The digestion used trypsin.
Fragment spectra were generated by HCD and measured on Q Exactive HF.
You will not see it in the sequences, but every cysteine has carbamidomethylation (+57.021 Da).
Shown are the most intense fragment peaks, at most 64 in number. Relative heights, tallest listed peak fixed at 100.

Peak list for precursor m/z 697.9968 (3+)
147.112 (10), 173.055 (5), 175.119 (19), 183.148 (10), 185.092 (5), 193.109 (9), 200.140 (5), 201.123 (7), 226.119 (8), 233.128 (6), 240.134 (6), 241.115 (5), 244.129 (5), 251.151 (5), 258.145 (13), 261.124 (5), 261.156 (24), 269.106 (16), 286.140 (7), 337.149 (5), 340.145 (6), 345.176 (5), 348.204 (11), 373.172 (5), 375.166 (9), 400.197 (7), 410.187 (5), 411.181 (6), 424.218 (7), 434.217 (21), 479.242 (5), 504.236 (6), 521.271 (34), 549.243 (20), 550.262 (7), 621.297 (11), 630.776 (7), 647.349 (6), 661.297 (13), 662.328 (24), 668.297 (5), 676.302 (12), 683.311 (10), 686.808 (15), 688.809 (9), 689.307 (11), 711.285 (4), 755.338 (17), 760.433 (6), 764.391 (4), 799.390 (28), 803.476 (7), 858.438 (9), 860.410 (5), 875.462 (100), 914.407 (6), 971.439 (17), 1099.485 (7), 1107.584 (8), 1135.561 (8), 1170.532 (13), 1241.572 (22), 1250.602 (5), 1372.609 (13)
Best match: N(+0.98)GLSPIHMAAQGDHLDCVR (0.95)
Modifications: deamidation on N1
Calculated mass: 2090.9626 Da
Intensity explained: 41%
Bond coverage: 15 of 18
Precursor neutral mass: 2090.969 Da
Matched peaks: y1+ at 175.119; y3+ at 434.217; y4+ at 549.243; y5+ at 662.328; y6+ at 799.390; y6++ at 400.197; y7+ at 914.407; y8+ at 971.439; y9+ at 1099.485; y10+ at 1170.532; y11+ at 1241.572; y12+ at 1372.609; y12++ at 686.808; y13++ at 755.338; y15++ at 860.410; b2+ at 173.055; b3+ at 286.140; b4+ at 373.172; a3+ at 258.145; a4+ at 345.176; internal HMA at 340.145; internal PIH at 348.204; internal HMAA at 411.181; internal PIHM at 479.242